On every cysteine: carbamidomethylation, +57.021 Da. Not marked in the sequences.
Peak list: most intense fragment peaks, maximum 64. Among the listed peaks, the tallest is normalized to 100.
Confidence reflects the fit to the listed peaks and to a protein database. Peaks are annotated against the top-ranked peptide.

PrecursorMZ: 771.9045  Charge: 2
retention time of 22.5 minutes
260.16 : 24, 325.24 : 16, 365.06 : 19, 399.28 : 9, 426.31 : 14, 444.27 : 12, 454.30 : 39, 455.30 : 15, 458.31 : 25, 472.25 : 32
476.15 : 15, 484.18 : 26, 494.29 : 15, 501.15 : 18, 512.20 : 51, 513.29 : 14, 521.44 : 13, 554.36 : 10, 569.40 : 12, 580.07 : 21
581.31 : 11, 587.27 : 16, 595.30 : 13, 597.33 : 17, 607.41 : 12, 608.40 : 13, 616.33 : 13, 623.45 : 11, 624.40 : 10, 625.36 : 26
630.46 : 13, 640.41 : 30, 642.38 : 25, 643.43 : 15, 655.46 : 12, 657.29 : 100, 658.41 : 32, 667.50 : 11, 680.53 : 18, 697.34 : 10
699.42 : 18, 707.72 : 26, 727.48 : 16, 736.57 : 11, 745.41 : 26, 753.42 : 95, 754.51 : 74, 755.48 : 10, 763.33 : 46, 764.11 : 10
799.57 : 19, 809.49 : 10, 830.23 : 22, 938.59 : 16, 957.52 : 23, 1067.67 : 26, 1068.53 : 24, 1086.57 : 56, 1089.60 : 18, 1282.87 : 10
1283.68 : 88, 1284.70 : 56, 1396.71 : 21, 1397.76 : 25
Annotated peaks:
260.16 y2 +IK
476.15 y4 +TD
1089.60 y9
454.30 b4
680.53 b6 +PE
809.49 b7 +E
938.59 b8 +E
1067.67 b9 +E
1283.68 b11 +TD
1396.71 b12 +I
458.31 y4-H2O
587.27 y5-H2O
426.31 a4
763.33 p-H2O^2+
455.30 b4 isotope
1284.70 b11 isotope
Candidates:
#1 RVVVPEEEETDIK, confident, 99%
Modified residues: none; Monoisotopic mass: 1541.7937 Da; Precursor mass error: +0.5 ppm; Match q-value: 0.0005; Source protein: Transcription termination/antitermination protein NusG (nusG, Q06795); Location: 37-49; Species: Bacillus subtilis; Observed mass: 1541.794 Da; Peptide ends: one end was not made by the enzyme; Order not fixed by the main ion series: R1-V4, P5-E6, T10-D11

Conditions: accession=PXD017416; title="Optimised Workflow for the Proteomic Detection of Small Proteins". The analysed material came from Bacillus subtilis subsp. subtilis str. 168. The sample: strain: 168 trp+; material: cells (intracellular proteins); extract: Lys-C digest; method: LTQ Orbitrap Elite, CID. Acquired with CID fragmentation. Fragment m/z values are accurate only to about 0.5.